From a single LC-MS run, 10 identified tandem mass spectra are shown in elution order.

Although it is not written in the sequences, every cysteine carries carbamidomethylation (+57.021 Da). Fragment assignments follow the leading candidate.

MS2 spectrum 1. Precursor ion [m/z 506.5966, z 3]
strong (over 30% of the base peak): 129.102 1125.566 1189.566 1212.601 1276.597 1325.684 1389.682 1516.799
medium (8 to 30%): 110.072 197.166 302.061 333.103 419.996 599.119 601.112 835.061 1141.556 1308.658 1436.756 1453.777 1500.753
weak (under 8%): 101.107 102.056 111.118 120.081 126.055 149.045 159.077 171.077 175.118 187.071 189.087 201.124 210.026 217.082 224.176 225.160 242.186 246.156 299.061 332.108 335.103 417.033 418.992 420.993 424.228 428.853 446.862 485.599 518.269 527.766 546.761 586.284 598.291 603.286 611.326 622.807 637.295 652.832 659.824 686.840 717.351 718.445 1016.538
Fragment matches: 246.156 (y2 +RA), 546.761 (y9^2), 1189.566 (y10 +P), 1276.597 (y11 +S), 1389.682 (y12 +L), 242.186 (b2 +KL), 1125.566 (y10-64), 586.284 (y10-18^2), 1212.601 (y11-64), 1325.684 (y12-64), 224.176 (b2-18), 225.160 (b2-17), 101.107 (a1), 102.056 (immonium E)
Top candidate: KLSPLGEEM[Oxidation]RDRA
Conf.: 0.90
Close rivals: none in contention
Mods: oxidation on M9 | Monoisotopic mass: 1516.7668 Da | Explained intensity: 49% | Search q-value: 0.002

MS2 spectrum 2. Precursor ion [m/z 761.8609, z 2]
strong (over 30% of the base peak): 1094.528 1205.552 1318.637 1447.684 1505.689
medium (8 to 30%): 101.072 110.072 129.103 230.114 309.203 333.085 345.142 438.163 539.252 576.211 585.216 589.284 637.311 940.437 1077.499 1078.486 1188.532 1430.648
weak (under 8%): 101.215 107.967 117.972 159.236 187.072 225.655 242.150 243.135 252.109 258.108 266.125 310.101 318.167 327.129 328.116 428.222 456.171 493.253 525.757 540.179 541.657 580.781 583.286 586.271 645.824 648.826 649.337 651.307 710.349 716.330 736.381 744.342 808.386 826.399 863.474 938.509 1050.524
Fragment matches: 318.167 (y3 +LEG), 583.286 (y5 +HQ), 938.509 (y8 +KLN), 648.826 (y11^2 +TQE), 328.116 (b3 +[Gln->pyro-Glu]-QDT), 456.171 (b4 +Q), 585.216 (b5 +E), 826.399 (b7 +KL), 940.437 (b8 +N), 1077.499 (b9 +H), 539.252 (b9^2), 1205.552 (b10 +Q), 1318.637 (b11 +L), 1447.684 (b12 +E), 187.072 (y2-18), 1050.524 (y9-17), 310.101 (b3-18), 438.163 (b4-18), 808.386 (b7-18), 1188.532 (b10-17), 651.307 (b11-17^2), 1430.648 (b12-17), 230.114 (internal TQ), 242.150 (internal QL), 243.135 (internal LE), 252.109 (internal NH), 258.108 (internal QE), 266.125 (internal HQ), 327.129 (internal DTQ-18), 345.142 (internal DTQ), 493.253 (internal LNHQ), 101.072 (immonium Q), 110.072 (immonium H)
Top candidate: [Gln->pyro-Glu]-QDTQEKLNHQLEG
Conf.: 0.99
Close rivals: none in contention
Mods: cyclisation to pyroglutamate on the N-terminus | Monoisotopic mass: 1521.7059 Da | Explained intensity: 62% | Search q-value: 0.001

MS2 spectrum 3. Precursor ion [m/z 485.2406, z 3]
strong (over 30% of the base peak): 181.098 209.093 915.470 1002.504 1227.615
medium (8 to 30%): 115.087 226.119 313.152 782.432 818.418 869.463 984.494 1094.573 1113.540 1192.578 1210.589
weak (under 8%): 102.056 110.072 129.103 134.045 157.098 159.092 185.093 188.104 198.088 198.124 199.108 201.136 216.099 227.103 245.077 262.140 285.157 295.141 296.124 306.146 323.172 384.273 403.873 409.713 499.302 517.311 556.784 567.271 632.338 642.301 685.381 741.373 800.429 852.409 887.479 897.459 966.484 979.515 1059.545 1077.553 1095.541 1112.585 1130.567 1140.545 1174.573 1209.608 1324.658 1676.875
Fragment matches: 134.045 (y1 +D), 262.140 (y2 +K), 517.311 (y4 +RV), 632.338 (y5 +D), 818.418 (y6 +W), 409.713 (y6^2), 915.470 (y7 +P), 1002.504 (y8 +S), 1130.567 (y9 +Q), 1227.615 (y10 +P), 1324.658 (y11 +P), 227.103 (b2 +EP), 1192.578 (b10), 499.302 (y4-18), 897.459 (y7-18), 984.494 (y8-18), 1113.540 (y9-17), 556.784 (y9-18^2), 1209.608 (y10-18), 1210.589 (y10-17), 209.093 (b2-18), 306.146 (b3-18), 1174.573 (b10-18), 102.056 (a1), 199.108 (a2), 157.098 (internal SP-28), 185.093 (internal SP), 188.104 (internal QS-28), 198.088 (internal QS-18), 198.124 (internal PQ-28), 216.099 (internal QS), 226.119 (internal PQ), 295.141 (internal PQS-18), 313.152 (internal PQS), 323.172 (internal PPQ), 384.273 (internal RVK), 782.432 (internal PWDRVK), 159.092 (immonium W)
Top candidate: EPPQSPWDRVKD
Conf.: 0.99
Close rivals: none in contention
Mods: none | Monoisotopic mass: 1452.6997 Da | Explained intensity: 80% | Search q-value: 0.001

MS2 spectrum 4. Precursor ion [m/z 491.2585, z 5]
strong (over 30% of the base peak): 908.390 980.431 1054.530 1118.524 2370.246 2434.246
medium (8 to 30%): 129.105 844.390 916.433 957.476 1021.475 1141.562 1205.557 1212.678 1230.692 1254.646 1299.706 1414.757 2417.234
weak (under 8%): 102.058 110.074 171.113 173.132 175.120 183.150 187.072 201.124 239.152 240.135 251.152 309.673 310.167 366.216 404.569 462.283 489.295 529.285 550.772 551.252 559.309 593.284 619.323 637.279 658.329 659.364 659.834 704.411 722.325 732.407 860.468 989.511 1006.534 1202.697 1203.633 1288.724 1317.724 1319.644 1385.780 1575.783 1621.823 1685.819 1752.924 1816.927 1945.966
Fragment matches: 175.120 (y1 +R), 593.284 (y4 +M[Oxidation]RD), 722.325 (y5 +E), 908.390 (y7 +GE), 1021.475 (y8 +L), 1118.524 (y9 +P), 1205.557 (y10 +S), 1575.783 (y13 +EKL), 1816.927 (y15 +LQ), 1945.966 (y16 +E), 1006.534 (b8), 529.285 (y4-64), 658.329 (y5-64), 844.390 (y7-64), 957.476 (y8-64), 1054.530 (y9-64), 551.252 (y9-17^2), 1141.562 (y10-64), 1254.646 (y11-64), 1685.819 (y14-18), 1752.924 (y15-64), 239.152 (b2-18), 240.135 (b2-17), 489.295 (b4-18), 619.323 (b5-17), 309.673 (b5-18^2), 310.167 (b5-17^2), 732.407 (b6-17), 366.216 (b6-18^2), 860.468 (b7-17), 989.511 (b8-17), 559.309 (b9-17^2), 1230.692 (b10-17), 1317.724 (b11-17), 659.364 (b11-17^2)
Top candidate: QKLHELQEKLSPLGEEM[Oxidation]RDR
Conf.: 0.99
Close rivals: none in contention
Mods: oxidation on M17 | Monoisotopic mass: 2451.2540 Da | Explained intensity: 53% | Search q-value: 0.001

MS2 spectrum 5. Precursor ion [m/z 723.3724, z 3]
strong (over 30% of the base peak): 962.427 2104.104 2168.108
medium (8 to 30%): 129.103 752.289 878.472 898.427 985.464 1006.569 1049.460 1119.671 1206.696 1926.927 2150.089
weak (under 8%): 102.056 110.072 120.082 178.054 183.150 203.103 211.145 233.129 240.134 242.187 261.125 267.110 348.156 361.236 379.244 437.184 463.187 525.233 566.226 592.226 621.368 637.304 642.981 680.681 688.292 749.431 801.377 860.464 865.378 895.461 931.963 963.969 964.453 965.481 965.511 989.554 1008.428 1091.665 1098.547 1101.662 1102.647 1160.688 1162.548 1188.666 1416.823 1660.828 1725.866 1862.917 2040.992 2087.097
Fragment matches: 437.184 (y3 +M[Oxidation]RD), 566.226 (y4 +E), 752.289 (y6 +GE), 865.378 (y7 +L), 962.427 (y8 +P), 1049.460 (y9 +S), 525.233 (y9^2), 1162.548 (y10 +L), 1660.828 (y14), 1926.927 (y16 +HE), 963.969 (y16^2), 642.981 (y16^3), 680.681 (y17^3 +L), 242.187 (b2 +KL), 379.244 (b3 +H), 621.368 (b5 +EL), 749.431 (b6 +Q), 878.472 (b7 +E), 1006.569 (b8 +K), 1206.696 (b10 +LS), 1416.823 (b12 +PL), 688.292 (y6-64), 801.377 (y7-64), 898.427 (y8-64), 985.464 (y9-64), 1098.547 (y10-64), 637.304 (y11-17^2), 1725.866 (y15-64), 931.963 (y16-64^2), 361.236 (b3-18), 860.464 (b7-18), 989.554 (b8-17), 1188.666 (b10-18), 2168.108 (parent), 183.150 (internal PL-28), 211.145 (internal PL), 267.110 (internal HE), 102.056 (immonium E), 110.072 (immonium H)
Top candidate: KLHELQEKLSPLGEEM[Oxidation]RD
Conf.: 0.99
Close rivals: none in contention
Mods: oxidation on M16 | Monoisotopic mass: 2167.0943 Da | Explained intensity: 70% | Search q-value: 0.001

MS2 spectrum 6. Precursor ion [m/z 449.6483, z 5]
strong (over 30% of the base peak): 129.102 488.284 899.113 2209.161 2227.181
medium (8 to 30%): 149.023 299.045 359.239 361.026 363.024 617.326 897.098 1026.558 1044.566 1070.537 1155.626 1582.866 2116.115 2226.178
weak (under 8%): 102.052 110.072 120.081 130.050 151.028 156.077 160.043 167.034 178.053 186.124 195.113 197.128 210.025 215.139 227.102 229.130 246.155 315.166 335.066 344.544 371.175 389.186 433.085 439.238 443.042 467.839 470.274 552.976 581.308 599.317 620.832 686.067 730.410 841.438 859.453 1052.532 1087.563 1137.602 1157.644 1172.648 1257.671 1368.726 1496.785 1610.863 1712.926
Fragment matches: 246.155 (y2 +RA), 359.239 (y3 +L), 488.284 (y4 +E), 617.326 (y5 +E), 730.410 (y6 +L), 859.453 (y7 +E), 1044.566 (y9 +GK), 1157.644 (y10 +I), 552.976 (y14^3), 2116.115 (y18), 1087.563 (b9), 1257.671 (b11 +IG), 229.130 (y2-17), 470.274 (y4-18), 599.317 (y5-18), 841.438 (y7-18), 1026.558 (y9-18), 227.102 (b2-17), 1070.537 (b9-17), 620.832 (b11-17^2), 1368.726 (b12-17), 1496.785 (b13-18), 1610.863 (b14-17), 315.166 (internal GKE)
Top candidate: KDSEKLKEEIGKELEELRA
Conf.: 0.99
Close rivals: none in contention
Mods: none | Monoisotopic mass: 2243.2009 Da | Explained intensity: 30% | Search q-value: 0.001

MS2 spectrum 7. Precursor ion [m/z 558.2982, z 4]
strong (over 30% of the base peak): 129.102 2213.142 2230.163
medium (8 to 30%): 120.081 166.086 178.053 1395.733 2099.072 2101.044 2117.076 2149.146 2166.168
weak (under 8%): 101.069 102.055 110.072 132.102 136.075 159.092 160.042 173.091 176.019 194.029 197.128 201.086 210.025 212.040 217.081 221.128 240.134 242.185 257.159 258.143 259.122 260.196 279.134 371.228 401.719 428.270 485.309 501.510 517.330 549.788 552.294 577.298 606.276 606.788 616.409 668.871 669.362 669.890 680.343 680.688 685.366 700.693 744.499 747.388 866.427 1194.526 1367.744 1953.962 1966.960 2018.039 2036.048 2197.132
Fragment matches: 132.102 (y1 +L), 260.196 (y2 +K), 517.330 (y4 +KE), 616.409 (y5 +V), 744.499 (y6 +K), 668.871 (y11^2), 606.276 (b9^2), 2099.072 (b16), 242.185 (y2-18), 371.228 (y3-18), 428.270 (y7-17^2), 1194.526 (b9-17), 1953.962 (b15-17), 2230.163 (parent), 101.069 (immonium Q), 102.055 (immonium E), 120.081 (immonium F), 159.092 (immonium W)
Top candidate: KM[Oxidation]REWFSETFQKVKEKL
Conf.: 0.90
Close rivals: none in contention
Mods: oxidation on M2 | Monoisotopic mass: 2229.1616 Da | Explained intensity: 40% | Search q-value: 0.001

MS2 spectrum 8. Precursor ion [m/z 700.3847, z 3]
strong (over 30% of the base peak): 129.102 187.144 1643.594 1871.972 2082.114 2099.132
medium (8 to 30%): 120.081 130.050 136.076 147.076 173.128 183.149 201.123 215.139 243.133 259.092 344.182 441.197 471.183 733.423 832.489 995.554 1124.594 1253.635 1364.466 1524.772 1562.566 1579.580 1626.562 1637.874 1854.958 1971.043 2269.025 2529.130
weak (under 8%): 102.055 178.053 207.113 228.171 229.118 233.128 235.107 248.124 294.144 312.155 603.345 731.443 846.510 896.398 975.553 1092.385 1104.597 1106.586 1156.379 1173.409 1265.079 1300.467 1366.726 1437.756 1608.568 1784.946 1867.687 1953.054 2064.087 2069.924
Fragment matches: 147.076 (y1 +Q), 248.124 (y2 +T), 603.345 (y5 +KLN), 731.443 (y6 +K), 832.489 (y7 +T), 995.554 (y8 +Y), 1124.594 (y9 +E), 1253.635 (y10 +E), 1366.726 (y11 +L), 1437.756 (y12 +A), 1637.874 (y14 +LS), 1784.946 (y15 +F), 1871.972 (y16 +S), 1971.043 (y17 +V), 228.171 (b2 +KV), 733.423 (b7), 846.510 (b8 +L), 975.553 (b9 +E), 1104.597 (b10 +E), 1953.054 (b17), 130.050 (y1-17), 1106.586 (y9-18), 1854.958 (y16-17), 2099.132 (parent), 102.055 (immonium E), 120.081 (immonium F), 136.076 (immonium Y)
Top candidate: KVSFLSALEEYTKKLNTQ
Conf.: 0.99
Close rivals: none in contention
Mods: none | Monoisotopic mass: 2098.1310 Da | Explained intensity: 45% | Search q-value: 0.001

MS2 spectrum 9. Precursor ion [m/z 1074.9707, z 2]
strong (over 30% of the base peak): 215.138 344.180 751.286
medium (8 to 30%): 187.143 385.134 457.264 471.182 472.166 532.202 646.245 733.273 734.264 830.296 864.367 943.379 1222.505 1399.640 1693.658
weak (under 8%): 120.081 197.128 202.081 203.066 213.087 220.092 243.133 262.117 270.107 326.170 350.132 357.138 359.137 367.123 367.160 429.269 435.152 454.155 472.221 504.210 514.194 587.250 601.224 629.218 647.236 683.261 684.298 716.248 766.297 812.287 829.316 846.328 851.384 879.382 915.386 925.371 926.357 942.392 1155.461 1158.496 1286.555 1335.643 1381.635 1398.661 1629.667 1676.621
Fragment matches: 220.092 (y2 +NS), 367.160 (y3 +F), 751.286 (y7), 864.367 (y8 +I), 1222.505 (y11 +PNM[Oxidation]), 215.138 (b2 +TL), 344.180 (b3 +E), 457.264 (b4 +I), 1398.661 (b13), 202.081 (y2-18), 203.066 (y2-17), 350.132 (y3-17), 733.273 (y7-18), 734.264 (y7-17), 1158.496 (y11-64), 197.128 (b2-18), 326.170 (b3-18), 1381.635 (b13-17), 187.143 (a2), 429.269 (a4), 213.087 (internal DP), 243.133 (internal LE), 262.117 (internal FN), 270.107 (internal PDG), 359.137 (internal PNM[Oxidation]), 385.134 (internal PDGD), 435.152 (internal DGDF), 471.182 (internal PGNSD), 472.221 (internal PNM[Oxidation]I), 532.202 (internal PDGDF), 646.245 (internal PDGDFN), 684.298 (internal PNM[Oxidation]IPD), 120.081 (immonium F)
Top candidate: TLEIPGNSDPNM[Oxidation]IPDGDFNS
Conf.: 0.90
Close rivals: none in contention
Mods: oxidation on M12 | Monoisotopic mass: 2147.9317 Da | Explained intensity: 69% | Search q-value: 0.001

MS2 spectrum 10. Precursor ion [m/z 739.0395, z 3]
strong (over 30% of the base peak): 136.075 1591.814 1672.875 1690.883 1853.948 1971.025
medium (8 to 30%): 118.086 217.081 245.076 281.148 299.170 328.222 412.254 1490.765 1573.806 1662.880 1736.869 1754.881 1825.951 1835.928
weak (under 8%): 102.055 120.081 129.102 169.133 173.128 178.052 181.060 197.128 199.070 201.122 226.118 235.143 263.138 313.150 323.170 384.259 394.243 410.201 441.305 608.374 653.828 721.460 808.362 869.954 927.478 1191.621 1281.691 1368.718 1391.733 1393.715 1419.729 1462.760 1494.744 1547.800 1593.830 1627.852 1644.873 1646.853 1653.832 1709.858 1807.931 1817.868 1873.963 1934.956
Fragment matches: 118.086 (y1 +V), 281.148 (y2 +Y), 1873.963 (y16), 1971.025 (y17 +P), 245.076 (b2 +DE), 1934.956 (b17), 263.138 (y2-18), 1817.868 (b16-18), 217.081 (a2), 313.150 (internal PQS), 323.170 (internal PPQ), 410.201 (internal PPQS), 102.055 (immonium E), 136.075 (immonium Y)
Top candidate: DEPPQSPWDRVKDLATVYV
Conf.: 0.90
Close rivals: none in contention
Mods: none | Monoisotopic mass: 2214.0957 Da | Explained intensity: 26% | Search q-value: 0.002

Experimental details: Sample organism: Homo sapiens. Keep in mind that nobody digested this sample with a protease before measuring it. The measurements were made on Q Exactive.